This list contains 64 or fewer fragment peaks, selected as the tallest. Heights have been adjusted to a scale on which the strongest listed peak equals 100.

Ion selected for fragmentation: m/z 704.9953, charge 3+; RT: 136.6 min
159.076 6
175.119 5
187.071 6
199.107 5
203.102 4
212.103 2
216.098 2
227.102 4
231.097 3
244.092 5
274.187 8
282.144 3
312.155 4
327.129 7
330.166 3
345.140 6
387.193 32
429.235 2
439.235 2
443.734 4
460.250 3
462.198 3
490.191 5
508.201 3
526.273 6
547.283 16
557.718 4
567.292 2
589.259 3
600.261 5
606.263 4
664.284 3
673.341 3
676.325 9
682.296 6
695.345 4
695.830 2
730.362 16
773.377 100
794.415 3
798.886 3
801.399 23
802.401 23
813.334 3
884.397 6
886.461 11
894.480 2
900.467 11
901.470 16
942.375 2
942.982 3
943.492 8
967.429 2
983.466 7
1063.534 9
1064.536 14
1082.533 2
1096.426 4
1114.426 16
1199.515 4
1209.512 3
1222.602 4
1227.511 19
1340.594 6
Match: EMHQGVMEDGLLPESGEVR
Certainty: 99%
Lower-ranked matches: none
Modifications: none
Formula: C87H141N25O32S2
Theoretical neutral mass: 2111.9616 Da
Explained intensity: 55%
Cleavages seen: 11 of 18
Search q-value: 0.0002
Residues whose order the peaks leave open: E1-V6, D9-G10, G16-E17
Identified fragments: 175.119 = y1+; 274.187 = y2+; 460.250 = y4+; 547.283 = y5+; 676.325 = y6+; 773.377 = y7+; 387.193 = y7++; 886.461 = y8+; 443.734 = y8++; 682.296 = b6+; 813.334 = b7+; 942.375 = b8+; 1114.426 = b10+; 557.718 = b10++; 1227.511 = b11+; 1340.594 = b12+; 983.466 = y18-H2O++; 508.201 = b4-H2O+; 664.284 = b6-H2O+; 1096.426 = b10-H2O+; 1199.515 = a11+; 159.076 = internal GE-CO; 187.071 = internal GE; 199.107 = internal PE-CO; 227.102 = internal PE

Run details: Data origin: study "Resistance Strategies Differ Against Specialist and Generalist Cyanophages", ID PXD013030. Conditions of this sample: organism: Synechococcus; treatment: uninfected. The proteins were cleaved with trypsin. Fragmentation was carried out by HCD, with Q Exactive as the instrument.